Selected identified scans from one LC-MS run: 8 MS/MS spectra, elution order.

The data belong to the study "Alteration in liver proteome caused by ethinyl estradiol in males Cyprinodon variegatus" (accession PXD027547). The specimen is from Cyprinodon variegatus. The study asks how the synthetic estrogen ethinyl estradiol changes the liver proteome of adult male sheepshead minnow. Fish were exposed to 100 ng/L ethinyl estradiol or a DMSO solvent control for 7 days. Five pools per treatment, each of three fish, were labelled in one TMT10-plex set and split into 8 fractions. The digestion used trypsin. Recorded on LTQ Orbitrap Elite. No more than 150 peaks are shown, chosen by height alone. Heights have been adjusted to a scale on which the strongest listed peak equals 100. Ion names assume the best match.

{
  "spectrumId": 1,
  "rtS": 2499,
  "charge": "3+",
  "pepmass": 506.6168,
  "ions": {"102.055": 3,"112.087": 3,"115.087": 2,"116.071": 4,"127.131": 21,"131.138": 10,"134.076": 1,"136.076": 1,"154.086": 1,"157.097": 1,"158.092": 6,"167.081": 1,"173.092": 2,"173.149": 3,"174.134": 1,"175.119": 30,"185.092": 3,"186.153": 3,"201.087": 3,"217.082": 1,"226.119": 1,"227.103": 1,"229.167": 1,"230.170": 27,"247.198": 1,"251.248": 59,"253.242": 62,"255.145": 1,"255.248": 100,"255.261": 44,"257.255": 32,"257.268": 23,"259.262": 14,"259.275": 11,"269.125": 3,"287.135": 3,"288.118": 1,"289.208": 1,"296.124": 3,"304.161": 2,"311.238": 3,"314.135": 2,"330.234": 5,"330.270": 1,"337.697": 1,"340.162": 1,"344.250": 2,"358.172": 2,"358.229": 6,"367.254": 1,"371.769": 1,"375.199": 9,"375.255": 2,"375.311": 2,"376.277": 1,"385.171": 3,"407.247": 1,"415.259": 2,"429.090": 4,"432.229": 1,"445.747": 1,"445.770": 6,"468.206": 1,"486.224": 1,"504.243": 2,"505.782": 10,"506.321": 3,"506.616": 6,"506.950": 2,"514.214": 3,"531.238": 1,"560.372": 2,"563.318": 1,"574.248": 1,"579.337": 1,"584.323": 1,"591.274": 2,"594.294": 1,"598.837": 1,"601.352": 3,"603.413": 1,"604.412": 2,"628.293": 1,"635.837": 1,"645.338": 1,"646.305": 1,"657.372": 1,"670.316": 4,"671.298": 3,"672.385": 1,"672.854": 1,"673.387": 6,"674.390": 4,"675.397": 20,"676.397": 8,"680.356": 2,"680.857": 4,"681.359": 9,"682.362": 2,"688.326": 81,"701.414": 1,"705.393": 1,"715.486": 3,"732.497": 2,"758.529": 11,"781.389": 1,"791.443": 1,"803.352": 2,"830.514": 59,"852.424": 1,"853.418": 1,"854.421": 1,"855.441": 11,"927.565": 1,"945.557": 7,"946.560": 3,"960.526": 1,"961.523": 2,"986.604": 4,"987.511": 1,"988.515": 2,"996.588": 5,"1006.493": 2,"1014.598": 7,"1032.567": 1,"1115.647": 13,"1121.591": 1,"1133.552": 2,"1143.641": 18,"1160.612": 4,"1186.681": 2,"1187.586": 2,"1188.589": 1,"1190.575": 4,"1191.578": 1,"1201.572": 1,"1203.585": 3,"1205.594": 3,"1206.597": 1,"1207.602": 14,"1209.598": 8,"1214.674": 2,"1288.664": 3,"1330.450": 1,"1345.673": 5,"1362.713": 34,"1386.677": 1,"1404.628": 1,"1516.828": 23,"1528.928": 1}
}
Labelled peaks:
- y1, 175.119
- y2, 304.161
- y3, 375.199
- y4, 504.243
- y5, 591.274
- y6, 688.326
- y7, 803.352
- y8, 1160.612
- b1, 358.229
- b2, 715.486
- b3, 830.514
- b4, 927.565
- b5, 1014.598
- b6, 1143.641
- b7, 1214.674
- y1-NH3, 158.092
- y2-NH3, 287.135
- y3-NH3, 358.172
- y5-NH3, 574.248
- y6-H2O, 670.316
- y6-NH3, 671.298
- b3-NH3(2+), 407.247
- b5-H2O, 996.588
- b6-H2O(2+), 563.318
- b7-H2O(2+), 598.837
- a1, 330.234
- a5, 986.604
- a6, 1115.647
- a7, 1186.681
- parent(3+), 506.616
- internal SEA, 288.118
- internal PSE-H2O, 296.124
- internal PSE, 314.135
- internal PSEA, 385.171
- internal PSEAE, 514.214
- immonium E, 102.055
- immonium R-NH3, 112.087
- cleaved tag, 230.170
- tag reporter, 127.131
- tag reporter, 131.138
- parent(3+) 13C, 506.950
Assignment: [TMT6plex]-QK[TMT6plex]DPSEAER
Match confidence: 99%
Observed mass: 1516.829 Da

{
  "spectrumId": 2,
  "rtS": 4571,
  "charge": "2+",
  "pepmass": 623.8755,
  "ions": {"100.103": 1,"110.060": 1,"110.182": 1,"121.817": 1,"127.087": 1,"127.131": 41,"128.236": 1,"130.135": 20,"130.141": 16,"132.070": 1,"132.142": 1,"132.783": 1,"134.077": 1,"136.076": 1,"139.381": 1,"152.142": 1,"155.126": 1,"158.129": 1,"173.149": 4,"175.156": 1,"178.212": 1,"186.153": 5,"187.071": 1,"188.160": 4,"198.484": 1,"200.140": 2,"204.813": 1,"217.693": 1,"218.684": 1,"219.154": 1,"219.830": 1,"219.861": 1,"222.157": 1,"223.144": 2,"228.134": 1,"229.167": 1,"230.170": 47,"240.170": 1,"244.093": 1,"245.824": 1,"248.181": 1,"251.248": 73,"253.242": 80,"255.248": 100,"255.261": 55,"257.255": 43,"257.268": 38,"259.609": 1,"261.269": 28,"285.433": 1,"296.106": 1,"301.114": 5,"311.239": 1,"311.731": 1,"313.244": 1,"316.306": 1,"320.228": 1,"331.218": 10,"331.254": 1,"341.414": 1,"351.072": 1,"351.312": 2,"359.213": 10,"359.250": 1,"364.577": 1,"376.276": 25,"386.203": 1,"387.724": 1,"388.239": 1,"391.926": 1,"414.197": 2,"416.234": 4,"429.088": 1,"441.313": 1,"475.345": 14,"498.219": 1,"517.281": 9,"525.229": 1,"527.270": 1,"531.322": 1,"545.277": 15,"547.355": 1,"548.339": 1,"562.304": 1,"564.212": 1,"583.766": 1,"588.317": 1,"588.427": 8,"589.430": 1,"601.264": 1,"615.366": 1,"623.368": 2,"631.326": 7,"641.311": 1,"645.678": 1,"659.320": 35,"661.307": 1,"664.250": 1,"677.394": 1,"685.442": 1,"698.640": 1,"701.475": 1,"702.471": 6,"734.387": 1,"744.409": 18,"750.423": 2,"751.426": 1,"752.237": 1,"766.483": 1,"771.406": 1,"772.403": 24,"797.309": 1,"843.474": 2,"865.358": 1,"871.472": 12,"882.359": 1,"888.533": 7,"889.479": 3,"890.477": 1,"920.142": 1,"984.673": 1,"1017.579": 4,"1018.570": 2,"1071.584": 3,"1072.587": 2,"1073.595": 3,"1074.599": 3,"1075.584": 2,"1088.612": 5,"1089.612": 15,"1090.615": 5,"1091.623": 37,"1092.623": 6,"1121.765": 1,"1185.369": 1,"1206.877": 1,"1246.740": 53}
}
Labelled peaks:
- y1, 376.276
- y2, 475.345
- y3, 588.427
- y4, 702.471
- y6, 888.533
- b1, 359.213
- b2, 416.234
- b3, 545.277
- b4, 659.320
- b5, 772.403
- b6, 871.472
- y1-NH3, 359.250
- y4-NH3, 685.442
- b3-H2O, 527.270
- b4-H2O, 641.311
- a1, 331.218
- a2, 388.239
- a3, 517.281
- a4, 631.326
- a5, 744.409
- a6, 843.474
- parent-NH3(2+), 615.366
- parent, 1246.740
- internal GEN, 301.114
- internal GENL, 414.197
- cleaved tag, 230.170
- tag reporter, 127.131
- tag reporter, 130.135
- tag reporter, 130.141
- y3 13C, 589.430
Assignment: [TMT6plex]-EGENLVK[TMT6plex]
Match confidence: 99%
Observed mass: 1245.736 Da

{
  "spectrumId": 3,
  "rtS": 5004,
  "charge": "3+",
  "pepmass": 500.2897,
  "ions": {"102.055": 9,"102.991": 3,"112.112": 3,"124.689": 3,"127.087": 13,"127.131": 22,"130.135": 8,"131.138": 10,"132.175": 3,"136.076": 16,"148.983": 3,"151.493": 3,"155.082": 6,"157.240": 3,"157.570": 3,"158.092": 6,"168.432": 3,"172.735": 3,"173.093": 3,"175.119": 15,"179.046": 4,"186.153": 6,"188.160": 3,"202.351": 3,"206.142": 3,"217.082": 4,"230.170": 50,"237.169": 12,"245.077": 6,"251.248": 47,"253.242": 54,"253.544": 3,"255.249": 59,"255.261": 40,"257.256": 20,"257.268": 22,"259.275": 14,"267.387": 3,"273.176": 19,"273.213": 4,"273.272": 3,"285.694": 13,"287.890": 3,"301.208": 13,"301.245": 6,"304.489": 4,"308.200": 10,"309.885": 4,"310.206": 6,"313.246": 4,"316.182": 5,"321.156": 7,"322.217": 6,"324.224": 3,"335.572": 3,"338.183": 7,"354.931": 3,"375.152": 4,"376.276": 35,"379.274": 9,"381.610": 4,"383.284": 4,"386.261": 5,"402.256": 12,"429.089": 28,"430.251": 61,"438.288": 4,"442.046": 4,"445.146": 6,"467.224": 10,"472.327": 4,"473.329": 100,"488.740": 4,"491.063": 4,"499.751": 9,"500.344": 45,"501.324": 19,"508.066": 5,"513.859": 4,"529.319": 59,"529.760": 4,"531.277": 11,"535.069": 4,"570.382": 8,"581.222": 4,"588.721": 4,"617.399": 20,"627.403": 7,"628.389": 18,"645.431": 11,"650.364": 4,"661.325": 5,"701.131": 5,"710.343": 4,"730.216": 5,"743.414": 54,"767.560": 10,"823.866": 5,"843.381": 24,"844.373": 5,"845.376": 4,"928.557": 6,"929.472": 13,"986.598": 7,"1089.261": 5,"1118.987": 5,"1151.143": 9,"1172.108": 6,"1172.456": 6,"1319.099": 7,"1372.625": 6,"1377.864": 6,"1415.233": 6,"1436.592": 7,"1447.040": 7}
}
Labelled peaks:
- y1, 376.276
- y2, 473.329
- y2(2+), 237.169
- y3, 570.382
- y3(2+), 285.694
- y4, 627.403
- b1, 301.208
- b2, 430.251
- b3, 529.319
- b4, 628.389
- b5, 743.414
- b7, 929.472
- a1, 273.213
- a2, 402.256
- immonium E, 102.055
- cleaved tag, 230.170
- tag reporter, 127.131
- tag reporter, 130.135
- tag reporter, 131.138
Assignment: [TMT6plex]-AEVVDEGPPK[TMT6plex]
Match confidence: 99%
Observed mass: 1497.847 Da

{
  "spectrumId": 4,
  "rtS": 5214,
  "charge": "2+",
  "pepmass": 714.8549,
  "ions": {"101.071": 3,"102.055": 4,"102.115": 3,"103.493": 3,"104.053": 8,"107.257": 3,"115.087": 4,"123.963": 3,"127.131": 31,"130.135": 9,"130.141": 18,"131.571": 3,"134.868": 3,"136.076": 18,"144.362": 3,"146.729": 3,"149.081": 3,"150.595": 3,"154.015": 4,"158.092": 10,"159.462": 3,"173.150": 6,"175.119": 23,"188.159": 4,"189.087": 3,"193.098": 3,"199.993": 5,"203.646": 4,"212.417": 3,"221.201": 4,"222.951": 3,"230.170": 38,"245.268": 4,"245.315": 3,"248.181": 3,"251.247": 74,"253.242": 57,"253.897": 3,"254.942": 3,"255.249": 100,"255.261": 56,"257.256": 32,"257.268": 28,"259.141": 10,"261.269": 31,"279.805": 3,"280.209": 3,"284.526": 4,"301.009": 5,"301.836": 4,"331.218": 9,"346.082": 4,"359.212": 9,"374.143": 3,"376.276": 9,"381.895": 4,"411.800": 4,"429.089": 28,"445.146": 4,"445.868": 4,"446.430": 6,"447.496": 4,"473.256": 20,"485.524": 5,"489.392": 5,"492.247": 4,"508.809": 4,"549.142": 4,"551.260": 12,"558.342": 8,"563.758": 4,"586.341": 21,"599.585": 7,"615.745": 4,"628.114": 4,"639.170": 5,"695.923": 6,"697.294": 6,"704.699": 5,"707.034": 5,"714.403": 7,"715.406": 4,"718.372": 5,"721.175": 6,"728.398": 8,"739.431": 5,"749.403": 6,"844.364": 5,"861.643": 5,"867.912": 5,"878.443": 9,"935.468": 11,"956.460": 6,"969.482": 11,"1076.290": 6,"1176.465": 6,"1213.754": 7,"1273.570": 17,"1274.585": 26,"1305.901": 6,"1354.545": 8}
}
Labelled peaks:
- y1, 175.119
- y5, 551.260
- y8, 956.460
- b1, 359.212
- b2, 473.256
- b3, 586.341
- b4, 749.403
- b5, 878.443
- b6, 935.468
- y1-NH3, 158.092
- y2-NH3, 259.141
- a1, 331.218
- a3, 558.342
- immonium E, 102.055
- immonium M, 104.053
- immonium Y, 136.076
- cleaved tag, 230.170
- tag reporter, 127.131
- tag reporter, 130.135
- tag reporter, 130.141
Assignment: [TMT6plex]-ENLYEGMSTR
Match confidence: 99%
Observed mass: 1427.695 Da

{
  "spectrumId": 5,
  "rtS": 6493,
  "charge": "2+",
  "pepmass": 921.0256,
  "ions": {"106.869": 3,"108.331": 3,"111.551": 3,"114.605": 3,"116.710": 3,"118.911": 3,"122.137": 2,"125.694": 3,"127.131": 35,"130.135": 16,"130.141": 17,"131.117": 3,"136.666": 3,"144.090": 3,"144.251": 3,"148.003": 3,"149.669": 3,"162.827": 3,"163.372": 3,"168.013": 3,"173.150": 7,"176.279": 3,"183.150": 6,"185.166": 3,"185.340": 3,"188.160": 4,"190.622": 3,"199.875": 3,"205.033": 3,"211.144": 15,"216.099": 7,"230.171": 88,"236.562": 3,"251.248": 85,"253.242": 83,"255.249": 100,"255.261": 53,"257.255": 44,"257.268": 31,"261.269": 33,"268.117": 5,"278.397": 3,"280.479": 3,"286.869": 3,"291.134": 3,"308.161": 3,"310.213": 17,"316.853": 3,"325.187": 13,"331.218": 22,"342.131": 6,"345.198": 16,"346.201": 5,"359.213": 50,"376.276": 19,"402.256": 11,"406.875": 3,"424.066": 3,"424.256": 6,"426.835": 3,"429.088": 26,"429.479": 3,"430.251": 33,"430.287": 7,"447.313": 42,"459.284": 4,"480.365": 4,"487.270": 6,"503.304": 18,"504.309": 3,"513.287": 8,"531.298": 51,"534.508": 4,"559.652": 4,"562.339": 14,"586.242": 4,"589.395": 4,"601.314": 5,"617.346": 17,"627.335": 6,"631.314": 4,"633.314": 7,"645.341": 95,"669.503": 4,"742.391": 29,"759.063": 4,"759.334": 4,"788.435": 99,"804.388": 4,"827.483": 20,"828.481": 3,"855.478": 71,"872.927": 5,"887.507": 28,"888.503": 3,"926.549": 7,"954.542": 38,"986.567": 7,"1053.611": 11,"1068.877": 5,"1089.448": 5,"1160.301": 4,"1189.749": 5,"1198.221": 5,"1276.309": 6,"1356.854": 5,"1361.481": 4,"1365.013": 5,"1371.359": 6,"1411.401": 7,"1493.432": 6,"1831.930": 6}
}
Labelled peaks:
- y1, 376.276
- y2, 447.313
- y3, 562.339
- y5, 788.435
- y6, 887.507
- y7, 986.567
- b1, 359.213
- b2, 430.251
- b3, 531.298
- b4, 645.341
- b5, 742.391
- b6, 855.478
- b7, 954.542
- b8, 1053.611
- y2-NH3, 430.287
- b3-H2O, 513.287
- b4-H2O, 627.335
- a1, 331.218
- a2, 402.256
- a3, 503.304
- a4, 617.346
- a6, 827.483
- a7, 926.549
- internal PL-CO, 183.150
- internal PL, 211.144
- internal TN, 216.099
- internal PLV, 310.213
- internal NPL, 325.187
- internal PED, 342.131
- internal NPLV, 424.256
- cleaved tag, 230.171
- tag reporter, 127.131
- tag reporter, 130.135
- tag reporter, 130.141
- a3 13C, 504.309
- a6 13C, 828.481
- y6 13C, 888.503
Assignment: [TMT6plex]-EATNPLVVPEDAK[TMT6plex]
Match confidence: 99%
Observed mass: 1840.037 Da

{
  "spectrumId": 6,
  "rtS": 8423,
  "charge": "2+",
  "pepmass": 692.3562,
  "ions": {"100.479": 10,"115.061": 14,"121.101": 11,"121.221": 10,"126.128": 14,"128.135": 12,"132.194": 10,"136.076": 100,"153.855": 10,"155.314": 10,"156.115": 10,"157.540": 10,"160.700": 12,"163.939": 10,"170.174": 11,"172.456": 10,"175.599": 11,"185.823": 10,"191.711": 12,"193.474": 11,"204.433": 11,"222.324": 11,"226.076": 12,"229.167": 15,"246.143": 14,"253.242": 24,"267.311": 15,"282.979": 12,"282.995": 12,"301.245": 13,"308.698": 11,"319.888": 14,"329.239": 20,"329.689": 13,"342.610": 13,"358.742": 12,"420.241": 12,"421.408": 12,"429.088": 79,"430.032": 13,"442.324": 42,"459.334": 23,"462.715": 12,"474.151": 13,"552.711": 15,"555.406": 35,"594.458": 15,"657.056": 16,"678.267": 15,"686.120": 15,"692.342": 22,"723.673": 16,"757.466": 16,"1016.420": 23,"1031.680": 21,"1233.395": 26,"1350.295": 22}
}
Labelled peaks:
- b1, 329.239
- b2, 442.324
- b3, 555.406
- b5, 757.466
- a1, 301.245
- immonium Y, 136.076
- tag reporter, 126.128
- tag reporter, 128.135
Assignment: [TMT6plex]-VIISDC[Carbamidomethyl]GEYV
Match confidence: 90%
Observed mass: 1382.698 Da

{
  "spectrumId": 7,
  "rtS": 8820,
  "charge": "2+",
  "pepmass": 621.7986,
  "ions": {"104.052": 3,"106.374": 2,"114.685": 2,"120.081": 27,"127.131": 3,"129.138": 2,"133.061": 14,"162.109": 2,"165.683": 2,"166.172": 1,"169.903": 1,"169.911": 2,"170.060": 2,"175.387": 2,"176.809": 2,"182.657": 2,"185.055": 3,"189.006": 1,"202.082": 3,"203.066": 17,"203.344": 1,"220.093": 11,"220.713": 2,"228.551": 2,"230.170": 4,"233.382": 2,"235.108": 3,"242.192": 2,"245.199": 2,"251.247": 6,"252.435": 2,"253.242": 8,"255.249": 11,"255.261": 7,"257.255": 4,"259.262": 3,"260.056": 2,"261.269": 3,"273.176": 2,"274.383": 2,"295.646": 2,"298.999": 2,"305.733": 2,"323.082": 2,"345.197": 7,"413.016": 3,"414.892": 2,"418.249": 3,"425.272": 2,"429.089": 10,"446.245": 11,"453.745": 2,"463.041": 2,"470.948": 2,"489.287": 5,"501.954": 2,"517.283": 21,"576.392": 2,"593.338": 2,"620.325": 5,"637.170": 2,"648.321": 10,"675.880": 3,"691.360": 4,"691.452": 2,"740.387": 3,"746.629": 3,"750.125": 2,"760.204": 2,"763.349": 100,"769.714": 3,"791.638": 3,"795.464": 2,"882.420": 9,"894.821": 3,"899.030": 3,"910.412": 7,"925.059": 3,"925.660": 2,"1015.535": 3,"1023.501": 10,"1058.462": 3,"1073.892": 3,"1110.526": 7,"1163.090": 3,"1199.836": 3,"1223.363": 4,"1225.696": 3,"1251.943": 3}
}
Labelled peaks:
- y1, 133.061
- y2, 220.093
- b1, 345.197
- b2, 446.245
- b3, 517.283
- b4, 648.321
- b5, 763.349
- b6, 910.412
- b7, 1023.501
- b8, 1110.526
- y2-H2O, 202.082
- y2-NH3, 203.066
- a2, 418.249
- a3, 489.287
- a4, 620.325
- a6, 882.420
- immonium M, 104.052
- immonium F, 120.081
- cleaved tag, 230.170
- tag reporter, 127.131
- tag reporter, 129.138
Assignment: [TMT6plex]-DTAMDFLSN
Match confidence: 99%
Observed mass: 1241.583 Da

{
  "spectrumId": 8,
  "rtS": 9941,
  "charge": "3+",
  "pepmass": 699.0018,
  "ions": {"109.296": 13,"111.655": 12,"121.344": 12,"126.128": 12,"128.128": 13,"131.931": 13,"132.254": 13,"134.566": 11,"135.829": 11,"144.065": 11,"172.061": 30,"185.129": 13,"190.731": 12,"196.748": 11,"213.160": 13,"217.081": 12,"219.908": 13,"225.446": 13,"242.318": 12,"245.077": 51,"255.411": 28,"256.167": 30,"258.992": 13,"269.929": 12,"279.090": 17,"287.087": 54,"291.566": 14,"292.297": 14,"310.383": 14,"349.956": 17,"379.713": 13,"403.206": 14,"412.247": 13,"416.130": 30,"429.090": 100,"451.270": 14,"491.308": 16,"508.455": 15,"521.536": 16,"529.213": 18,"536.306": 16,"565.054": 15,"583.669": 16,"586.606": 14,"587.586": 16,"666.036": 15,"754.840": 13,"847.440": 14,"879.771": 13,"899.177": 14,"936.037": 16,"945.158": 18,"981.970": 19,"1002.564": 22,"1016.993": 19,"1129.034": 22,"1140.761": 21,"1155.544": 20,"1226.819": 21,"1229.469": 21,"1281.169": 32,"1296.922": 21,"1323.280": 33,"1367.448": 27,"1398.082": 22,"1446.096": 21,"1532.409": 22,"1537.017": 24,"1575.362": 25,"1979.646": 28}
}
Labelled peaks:
- y2, 536.306
- b1, 172.061
- b2, 287.087
- b3, 416.130
- b4, 529.213
- a1, 144.065
- tag reporter, 126.128
- tag reporter, 128.128
Assignment: [Acetyl]-EDEIAALVVDNGSGM[Oxidation]C[Carbamidomethyl]K[TMT6plex]
Match confidence: 90%
Observed mass: 2093.984 Da